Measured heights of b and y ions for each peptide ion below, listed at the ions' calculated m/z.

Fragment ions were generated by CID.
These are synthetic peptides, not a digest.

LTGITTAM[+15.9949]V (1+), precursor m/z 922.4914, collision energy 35
265.122 4 y2+
336.159 8 y3+
385.245 4 b4+
437.206 25 y4+
486.292 9 b5+
538.254 65 y5+
587.340 19 b6+
651.338 9 y6+
658.377 68 b7+
708.360 47 y7+
805.412 100 b8+
809.407 6 y8+

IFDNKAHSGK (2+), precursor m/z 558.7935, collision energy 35
204.134 10 y2+
261.160 27 b2+
291.166 33 y3+
314.182 4 y6++
371.204 23 y7++
376.187 29 b3+
413.714 2 b7++
428.225 90 y4+
457.230 6 b8++
485.741 25 b9++
490.230 10 b4+
499.262 46 y5+
502.251 96 y9++
618.325 8 b5+
627.357 17 y6+
689.362 17 b6+
741.400 54 y7+
826.421 42 b7+
856.427 100 y8+
913.453 13 b8+
970.474 17 b9+
1003.496 10 y9+

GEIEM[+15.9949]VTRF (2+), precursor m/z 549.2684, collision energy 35
166.086 6 y1+
187.071 2 b2+
300.155 4 b3+
322.187 23 y2+
399.694 4 y6++
423.235 18 y3+
429.198 4 b4+
456.236 31 y7++
466.729 100 b8++
520.758 7 y8++
522.303 12 y4+
576.233 5 b5+
669.339 13 y5+
675.302 14 b6+
776.349 16 b7+
798.381 18 y6+
911.466 6 y7+
932.451 37 b8+

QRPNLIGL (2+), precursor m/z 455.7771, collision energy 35
132.102 4 y1+
189.123 52 y2+
285.167 19 b2+
302.207 13 y3+
305.177 8 b5++
361.719 47 b6++
382.220 23 b3+
390.230 47 b7++
415.292 1 y4+
496.263 3 b4+
609.347 43 b5+
626.387 24 y6+
722.431 100 b6+
779.452 33 b7+

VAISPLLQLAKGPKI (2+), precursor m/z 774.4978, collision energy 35
260.197 2 y2+
284.197 4 b3+
357.250 4 y3+
371.229 7 b4+
414.271 30 y4+
427.777 1 y8++
468.282 5 b5+
484.319 3 y9++
540.861 2 y10++
542.366 20 y5+
567.866 8 b11++
581.366 8 b6+
589.387 81 y11++
596.377 3 b12++
613.403 21 y6+
632.903 100 y12++
644.903 8 b13++
689.445 79 y13++
694.450 13 b7+
708.951 20 b14++
724.964 27 y14++
726.487 25 y7+
822.508 10 b8+
854.546 23 y8+
935.592 13 b9+
967.630 20 y9+
1006.630 16 b10+
1080.714 9 y10+
1134.724 14 b11+
1177.767 90 y11+
1191.746 8 b12+
1264.799 30 y12+
1288.799 2 b13+
1377.883 4 y13+

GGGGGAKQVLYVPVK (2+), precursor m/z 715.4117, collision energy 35
246.181 3 y2+
343.234 75 y3+
357.152 5 b6+
442.302 16 y4+
485.247 6 b7+
494.764 4 b11++
537.340 2 y9++
572.858 1 y10++
592.825 5 b13++
601.369 3 y11++
605.366 10 y5+
613.305 8 b8+
629.880 5 y12++
642.359 1 b14++
658.390 5 y13++
686.901 2 y14++
718.450 2 y6+
817.518 12 y7+
825.458 16 b10+
945.577 17 y8+
988.521 21 b11+
1073.672 8 y9+
1087.589 100 b12+
1144.709 1 y10+
1283.711 7 b14+

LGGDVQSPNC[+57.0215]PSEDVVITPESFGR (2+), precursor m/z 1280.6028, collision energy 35
379.209 1 y3+
442.230 1 b5+
466.241 8 y4+
570.288 6 b6+
595.283 2 y5+
657.320 4 b7+
674.841 2 y12++
692.336 68 y6+
754.373 1 b8+
793.384 100 y7+
868.416 3 b9+
903.920 1 y16++
906.468 42 y8+
952.446 6 y17++
995.962 4 y18++
1005.536 32 y9+
1028.447 9 b10+
1059.992 4 y19++
1104.605 9 y10+
1109.526 2 y20++
1125.499 1 b11+
1167.039 3 y21++
1195.550 11 y22++
1212.531 4 b12+
1219.632 10 y11+
1224.061 4 y23++
1341.574 3 b13+
1348.674 3 y12+
1435.706 2 y13+
1456.601 5 b14+
1532.759 23 y14+
1555.669 10 b15+
1654.738 17 b16+
1692.790 5 y15+
1767.822 36 b17+
1806.833 2 y16+
1868.870 19 b18+
1903.885 23 y17+
1990.917 13 y18+

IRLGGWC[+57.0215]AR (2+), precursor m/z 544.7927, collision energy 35
175.119 10 y1+
246.156 4 y2+
270.192 17 b2+
342.203 2 b6++
353.658 4 y6++
383.277 3 b3+
406.187 6 y3+
410.200 2 y7++
422.218 4 b7++
440.298 4 b4+
457.737 3 b8++
488.251 14 y8++
497.319 5 b5+
592.266 5 y4+
649.287 13 y5+
683.399 17 b6+
706.309 51 y6+
819.393 100 y7+
843.429 14 b7+
914.466 23 b8+

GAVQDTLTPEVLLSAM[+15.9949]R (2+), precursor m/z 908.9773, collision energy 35
393.191 2 y3+
471.220 3 b5+
480.223 11 y4+
572.267 4 b6+
593.308 8 y5+
685.352 15 b7+
706.392 13 y6+
786.399 36 b8+
795.414 7 y14++
805.460 3 y7+
844.948 3 y15++
1012.495 1 b10+
1031.555 100 y9+
1111.563 7 b11+
1132.603 57 y10+
1224.647 5 b12+
1245.687 10 y11+
1337.731 10 b13+
1346.735 6 y12+
1424.763 2 b14+
1461.762 6 y13+

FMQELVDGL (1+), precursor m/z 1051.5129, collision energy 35
407.175 18 b3+
516.303 9 y5+
536.217 9 b4+
645.345 5 y6+
649.301 41 b5+
748.370 100 b6+
773.404 15 y7+
863.397 56 b7+
904.444 14 y8+
920.418 27 b8+